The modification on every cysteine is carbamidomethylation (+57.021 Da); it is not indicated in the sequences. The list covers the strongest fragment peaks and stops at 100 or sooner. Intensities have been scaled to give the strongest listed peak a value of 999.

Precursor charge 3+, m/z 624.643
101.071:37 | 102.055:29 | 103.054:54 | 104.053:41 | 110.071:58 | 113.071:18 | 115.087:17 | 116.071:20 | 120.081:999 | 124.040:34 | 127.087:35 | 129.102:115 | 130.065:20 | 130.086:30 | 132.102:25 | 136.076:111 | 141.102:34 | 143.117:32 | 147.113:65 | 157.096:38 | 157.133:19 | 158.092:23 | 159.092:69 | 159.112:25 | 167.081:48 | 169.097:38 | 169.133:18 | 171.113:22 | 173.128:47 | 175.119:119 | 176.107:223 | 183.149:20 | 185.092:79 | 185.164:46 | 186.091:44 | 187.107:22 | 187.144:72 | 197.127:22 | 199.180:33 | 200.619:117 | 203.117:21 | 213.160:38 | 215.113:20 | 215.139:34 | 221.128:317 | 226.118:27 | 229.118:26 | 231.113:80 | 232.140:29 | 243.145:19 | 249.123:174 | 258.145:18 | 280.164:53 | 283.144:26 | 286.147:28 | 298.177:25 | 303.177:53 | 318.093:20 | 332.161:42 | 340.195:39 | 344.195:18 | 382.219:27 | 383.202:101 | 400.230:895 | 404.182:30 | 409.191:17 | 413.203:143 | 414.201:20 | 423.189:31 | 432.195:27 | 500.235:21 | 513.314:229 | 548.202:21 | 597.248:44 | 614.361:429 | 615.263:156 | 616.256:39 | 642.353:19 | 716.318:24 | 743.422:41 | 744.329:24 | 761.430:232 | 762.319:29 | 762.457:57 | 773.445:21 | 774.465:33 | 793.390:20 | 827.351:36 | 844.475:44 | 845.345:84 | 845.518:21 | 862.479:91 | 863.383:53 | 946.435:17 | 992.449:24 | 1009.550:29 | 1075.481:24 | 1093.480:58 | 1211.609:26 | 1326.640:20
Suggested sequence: FTPSLDSDFTFTLPAGR
Probability: 99%
Formula: C86H126N20O27 | Intensity explained: 69% | From protein: Transmembrane emp24 domain-containing protein 5 (Tmed5, Q9CXE7) | Protein positions: 28-44 | Organism: Mus musculus | Neutral mass: 1870.907 Da | Order not shown by the fragments: F1-T2, P3-L5, S7-D8
Assignments: {"120.08": "F immonium", "141.10": "internal PA-CO", "157.10": "internal PS-CO", "158.09": "y1-NH3", "167.08": "internal PS-H2O", "169.10": "internal PA", "175.12": "y1", "185.09": "internal PS", "187.14": "internal TL-CO", "197.13": "internal TL-H2O", "200.62": "y4(2+)", "215.11": "y2-NH3", "215.14": "internal TL", "221.13": "a2", "226.12": "internal PAG", "229.12": "internal LD", "231.11": "b2-H2O", "232.14": "y2", "249.12": "b2", "280.16": "internal PSL-H2O", "298.18": "internal PSL", "303.18": "y3", "318.09": "internal DSD", "382.22": "y4-H2O", "383.20": "y4-NH3", "400.23": "y4", "413.20": "internal PSLD", "500.24": "internal PSLDS", "513.31": "y5", "614.36": "y6", "615.26": "internal PSLDSD", "743.42": "y7-H2O", "761.43": "y7", "844.48": "y8-H2O", "862.48": "y8", "863.38": "b8", "1009.55": "y9", "1093.48": "b10-H2O", "1211.61": "y11", "1326.64": "y12"}

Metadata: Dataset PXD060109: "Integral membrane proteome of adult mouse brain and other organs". Sample origin: Mus musculus. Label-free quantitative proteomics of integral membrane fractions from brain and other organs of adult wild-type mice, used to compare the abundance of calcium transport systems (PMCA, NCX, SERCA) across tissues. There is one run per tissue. Sample conditions: genotype: wild type; material: lung; extract: integral membrane fraction (carbonate-extracted); time: adult. Protein cleavage by trypsin.